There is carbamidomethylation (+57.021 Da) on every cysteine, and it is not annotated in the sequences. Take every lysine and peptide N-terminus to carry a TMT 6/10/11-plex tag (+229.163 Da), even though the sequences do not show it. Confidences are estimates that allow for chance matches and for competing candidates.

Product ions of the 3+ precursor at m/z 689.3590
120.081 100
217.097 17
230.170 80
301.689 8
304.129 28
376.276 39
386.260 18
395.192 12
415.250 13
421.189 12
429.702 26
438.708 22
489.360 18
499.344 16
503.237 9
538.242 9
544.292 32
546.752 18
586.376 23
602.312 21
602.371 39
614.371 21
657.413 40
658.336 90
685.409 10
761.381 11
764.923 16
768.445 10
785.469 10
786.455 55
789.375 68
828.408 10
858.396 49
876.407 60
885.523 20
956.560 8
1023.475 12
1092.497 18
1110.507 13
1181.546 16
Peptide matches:
1) NAENMSFSAVEAN[Ammonia-loss]IK | medium
Matched peaks: {"376.28": "y1", "489.36": "y2", "586.38": "y3", "657.41": "y4", "786.46": "y5", "885.52": "y6", "956.56": "y7", "415.25": "b2", "544.29": "b3", "658.34": "b4", "789.38": "b5", "876.41": "b6", "1023.48": "b7", "1110.51": "b8", "1181.55": "b9", "768.45": "y5-H2O", "858.40": "b6-H2O", "1092.50": "b8-H2O", "761.38": "a5", "120.08": "immonium F", "230.17": "whole tag"}

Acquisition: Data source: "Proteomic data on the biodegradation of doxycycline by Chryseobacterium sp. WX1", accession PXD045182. The sample analysed here came from Chryseobacterium sp. P567. Conditions of this sample: strain: WX1; material: cells; time: 24 h; medium: doxycycline degradation medium. Digestion protease: trypsin. Mass spectrometer: Orbitrap Exploris 480. Fragmentation method: HCD.